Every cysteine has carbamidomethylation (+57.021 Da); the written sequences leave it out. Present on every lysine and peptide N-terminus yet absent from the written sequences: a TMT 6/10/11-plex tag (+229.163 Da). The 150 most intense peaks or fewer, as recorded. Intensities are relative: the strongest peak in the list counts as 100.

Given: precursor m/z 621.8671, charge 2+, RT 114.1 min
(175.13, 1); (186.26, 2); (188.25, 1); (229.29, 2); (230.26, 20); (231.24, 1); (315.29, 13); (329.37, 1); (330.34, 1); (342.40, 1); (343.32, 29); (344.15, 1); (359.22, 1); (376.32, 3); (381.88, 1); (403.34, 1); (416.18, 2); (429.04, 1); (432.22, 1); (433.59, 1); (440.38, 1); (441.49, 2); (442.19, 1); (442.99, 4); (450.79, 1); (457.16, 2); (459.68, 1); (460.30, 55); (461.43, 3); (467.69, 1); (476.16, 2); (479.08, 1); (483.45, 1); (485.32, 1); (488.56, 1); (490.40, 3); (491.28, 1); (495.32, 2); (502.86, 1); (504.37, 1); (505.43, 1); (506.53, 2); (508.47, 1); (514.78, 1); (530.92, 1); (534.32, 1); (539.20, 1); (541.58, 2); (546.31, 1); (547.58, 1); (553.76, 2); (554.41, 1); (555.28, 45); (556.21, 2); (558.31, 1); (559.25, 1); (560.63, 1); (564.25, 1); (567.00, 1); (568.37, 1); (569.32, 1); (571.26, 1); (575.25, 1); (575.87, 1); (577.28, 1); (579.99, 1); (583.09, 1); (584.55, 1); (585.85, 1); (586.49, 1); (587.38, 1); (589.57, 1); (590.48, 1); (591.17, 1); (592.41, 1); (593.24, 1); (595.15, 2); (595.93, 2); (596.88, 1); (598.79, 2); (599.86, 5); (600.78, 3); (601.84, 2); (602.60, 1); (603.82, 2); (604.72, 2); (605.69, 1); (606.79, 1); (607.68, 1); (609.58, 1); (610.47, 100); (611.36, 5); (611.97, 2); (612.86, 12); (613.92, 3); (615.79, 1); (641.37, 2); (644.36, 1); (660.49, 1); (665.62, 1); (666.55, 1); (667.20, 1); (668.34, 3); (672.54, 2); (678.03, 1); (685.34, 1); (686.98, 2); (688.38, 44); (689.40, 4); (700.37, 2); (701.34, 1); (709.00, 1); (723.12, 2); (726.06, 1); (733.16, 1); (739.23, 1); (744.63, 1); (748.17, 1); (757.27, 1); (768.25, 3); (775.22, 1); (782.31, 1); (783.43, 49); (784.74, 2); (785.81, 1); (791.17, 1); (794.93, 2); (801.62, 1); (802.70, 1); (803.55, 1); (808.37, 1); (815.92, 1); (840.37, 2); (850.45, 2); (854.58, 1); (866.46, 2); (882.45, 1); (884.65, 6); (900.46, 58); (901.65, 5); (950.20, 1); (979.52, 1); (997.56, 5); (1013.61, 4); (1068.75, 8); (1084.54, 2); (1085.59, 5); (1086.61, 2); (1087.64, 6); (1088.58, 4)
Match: LPDLDTLAR
Probability: 99%
Also possible: n/a
Monoisotopic mass: 1241.7182 Da; Intensity explained: 51%; Protein: Transcription initiation factor TFIID component TAF4 C-terminal domain-containing protein (PAPYR_1058, A0ABQ8UVJ0); Residues: 6-14; Taxon: Paratrimastix pyriformis; Measured neutral mass: 1241.720 Da
Assigned peaks:
m/z 315.29: a_1
m/z 343.32: b_1
m/z 460.30: y_4
m/z 461.43: y_4 isotope
m/z 555.28: b_3
m/z 556.21: b_3 isotope
m/z 612.86: precursor-H2O++
m/z 668.34: b_4
m/z 688.38: y_6
m/z 689.40: y_6 isotope
m/z 783.43: b_5
m/z 866.46: b_6-H2O
m/z 900.46: y_8
m/z 901.65: y_8 isotope
m/z 997.56: b_7
m/z 1068.75: b_8

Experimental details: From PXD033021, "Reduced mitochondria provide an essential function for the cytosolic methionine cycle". The biological material was derived from Paratrimastix pyriformis. Digestion enzyme: trypsin. Recorded with CID fragmentation (instrument: Orbitrap Fusion). Fragment m/z values are accurate only to about 0.5.